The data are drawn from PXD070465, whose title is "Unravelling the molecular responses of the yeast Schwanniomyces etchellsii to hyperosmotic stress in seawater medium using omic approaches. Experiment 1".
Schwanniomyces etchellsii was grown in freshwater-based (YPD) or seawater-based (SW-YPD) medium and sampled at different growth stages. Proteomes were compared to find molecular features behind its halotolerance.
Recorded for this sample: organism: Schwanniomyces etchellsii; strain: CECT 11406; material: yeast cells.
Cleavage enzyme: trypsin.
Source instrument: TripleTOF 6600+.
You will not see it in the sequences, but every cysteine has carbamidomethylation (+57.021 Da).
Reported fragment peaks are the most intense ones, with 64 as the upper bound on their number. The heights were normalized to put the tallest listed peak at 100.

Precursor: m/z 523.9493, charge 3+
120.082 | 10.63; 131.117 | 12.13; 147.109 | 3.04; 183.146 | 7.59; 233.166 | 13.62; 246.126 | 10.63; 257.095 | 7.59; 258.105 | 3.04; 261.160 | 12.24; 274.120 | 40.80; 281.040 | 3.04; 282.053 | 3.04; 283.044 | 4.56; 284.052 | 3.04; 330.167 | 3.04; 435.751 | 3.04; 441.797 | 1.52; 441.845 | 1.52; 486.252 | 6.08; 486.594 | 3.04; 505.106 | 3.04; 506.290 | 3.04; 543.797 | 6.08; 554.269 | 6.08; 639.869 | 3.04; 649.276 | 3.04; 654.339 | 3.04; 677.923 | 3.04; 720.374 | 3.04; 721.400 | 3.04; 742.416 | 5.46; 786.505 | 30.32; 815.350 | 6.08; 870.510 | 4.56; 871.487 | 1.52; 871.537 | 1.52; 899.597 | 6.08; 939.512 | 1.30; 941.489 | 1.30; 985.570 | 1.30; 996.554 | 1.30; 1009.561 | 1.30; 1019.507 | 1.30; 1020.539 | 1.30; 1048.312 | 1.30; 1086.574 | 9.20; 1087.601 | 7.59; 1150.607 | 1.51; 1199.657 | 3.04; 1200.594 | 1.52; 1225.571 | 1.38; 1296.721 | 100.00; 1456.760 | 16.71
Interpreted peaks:
1296.721	y11+
274.120	b2+
1456.760	y12+
233.166	int FI-CO
261.160	int FI
120.082	immonium F
246.126	a2+
1086.574	y9+
486.252	y12+++
543.797	y9++
742.416	y6+
870.510	y7+
330.167	int LTD
435.751	y7++
639.869	y11-H2O++
720.374	y12-NH3++
1199.657	y10+
Possible identities: {"ICPLTDKFTSFIK": "99%"}
Monoisotopic mass: 1568.8273 Da; Precursor mass error: -0.8 ppm; Share of listed intensity explained: 63%; Bond coverage: 6 of 12; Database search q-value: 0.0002; Neutral mass: 1568.826 Da